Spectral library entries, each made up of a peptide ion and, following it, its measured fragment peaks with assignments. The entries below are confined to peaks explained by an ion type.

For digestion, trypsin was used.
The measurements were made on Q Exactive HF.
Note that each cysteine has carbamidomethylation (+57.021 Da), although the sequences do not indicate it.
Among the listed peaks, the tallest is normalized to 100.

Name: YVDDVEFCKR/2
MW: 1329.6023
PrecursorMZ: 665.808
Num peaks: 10
175.119 15 y1
235.143 100 a2
263.140 14 b2
330.128 10 internal VDD
419.711 9 y6²⁺
610.310 14 y4
739.354 41 y5
838.427 28 y6
953.451 30 y7
1068.479 75 y8
Probability correct: 99%

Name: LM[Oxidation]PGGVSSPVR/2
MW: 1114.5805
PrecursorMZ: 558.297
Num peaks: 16
155.081 3 internal PG
175.119 5 y1
197.128 4 b2-CH4SO
212.103 3 internal PGG
261.126 13 b2
311.170 3 internal PGGV
354.212 2 y3-NH3
371.238 2 y3
428.237 18 y9²⁺
545.303 8 y5
644.367 1 y6
701.392 5 y7
758.410 12 y8
837.455 1 y9-H2O
838.444 3 y9-NH3
855.465 100 y9
Probability correct: 99%

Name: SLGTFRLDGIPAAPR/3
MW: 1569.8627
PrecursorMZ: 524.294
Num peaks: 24
158.091 2 y1-NH3
169.097 5 internal PA
173.128 98 a2
175.118 11 y1
201.123 17 b2
229.120 2 internal LD
240.134 8 b3-H2O
255.145 25 y2-NH3
256.152 38 y5²⁺
272.171 14 y2
326.179 3 y3-NH3
343.207 19 y3
414.245 35 y4
511.298 100 y5
657.364 4 y12²⁺
676.874 8 y13-H2O²⁺
681.399 16 y7
685.879 78 y13²⁺
690.362 14 b14-NH3²⁺
890.473 14 b8
909.520 3 y9
947.489 37 b9
1032.578 21 a10
1060.576 9 b10
Probability correct: 99%

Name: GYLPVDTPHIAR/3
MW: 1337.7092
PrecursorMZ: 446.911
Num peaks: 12
169.132 66 internal PV-CO
175.118 23 y1
193.097 100 a2
197.129 9 internal PV
221.091 47 b2
312.156 16 internal PVD
347.706 10 y6²⁺
359.239 11 y3
593.351 62 y5
694.398 20 y6
809.420 59 y7
908.488 17 y8
Probability correct: 99%